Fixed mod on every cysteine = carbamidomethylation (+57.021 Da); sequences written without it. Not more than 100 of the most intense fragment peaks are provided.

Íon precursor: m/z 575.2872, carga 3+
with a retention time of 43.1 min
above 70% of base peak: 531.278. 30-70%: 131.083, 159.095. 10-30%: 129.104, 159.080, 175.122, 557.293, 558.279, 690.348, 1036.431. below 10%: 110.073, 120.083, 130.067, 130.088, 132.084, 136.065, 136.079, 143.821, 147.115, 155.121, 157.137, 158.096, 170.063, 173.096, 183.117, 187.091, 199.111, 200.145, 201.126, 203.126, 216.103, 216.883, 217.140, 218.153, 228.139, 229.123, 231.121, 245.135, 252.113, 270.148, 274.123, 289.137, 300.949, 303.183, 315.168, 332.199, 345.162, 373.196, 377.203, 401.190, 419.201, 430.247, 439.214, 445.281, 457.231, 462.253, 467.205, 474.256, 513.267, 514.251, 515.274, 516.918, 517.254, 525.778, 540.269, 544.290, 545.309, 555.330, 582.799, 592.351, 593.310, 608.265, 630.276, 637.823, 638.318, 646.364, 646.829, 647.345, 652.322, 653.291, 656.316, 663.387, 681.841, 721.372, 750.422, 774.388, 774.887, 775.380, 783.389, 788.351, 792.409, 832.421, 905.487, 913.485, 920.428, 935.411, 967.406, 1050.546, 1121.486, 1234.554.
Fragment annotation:
110.073 immonium H
120.083 immonium F
129.104 y1-H2O
130.088 y1-NH3
131.083 a2
136.079 immonium Y
147.115 y1
159.080 b2
159.095 immonium W
201.126 y2-NH3
218.153 y2
315.168 y3-NH3
332.199 y3
345.162 b3
445.281 y4
467.205 internal SQNH
517.254 y9-NH3²⁺
525.778 y9²⁺
582.799 y10²⁺
592.351 y5
637.823 y11-H2O²⁺
638.318 y11-NH3²⁺
646.364 y6-NH3
646.829 y11²⁺
663.387 y6
681.841 y12-NH3²⁺
690.348 y12²⁺
750.422 y7
774.388 y13-H2O²⁺
774.887 y13-NH3²⁺
783.389 y13²⁺
913.485 y8
1050.546 y9
Call: SAWSQNHYSAFINAK
Confidence: 99%
Monoisotopic mass: 1722.8114 Da; Observed mass: 1722.840 Da; Stretches of unproven order: S1-A2

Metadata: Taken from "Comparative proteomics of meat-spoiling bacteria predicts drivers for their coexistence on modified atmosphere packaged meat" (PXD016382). Digested with trypsin. Spectra were acquired by HCD fragmentation; the instrument was Q Exactive HF-X.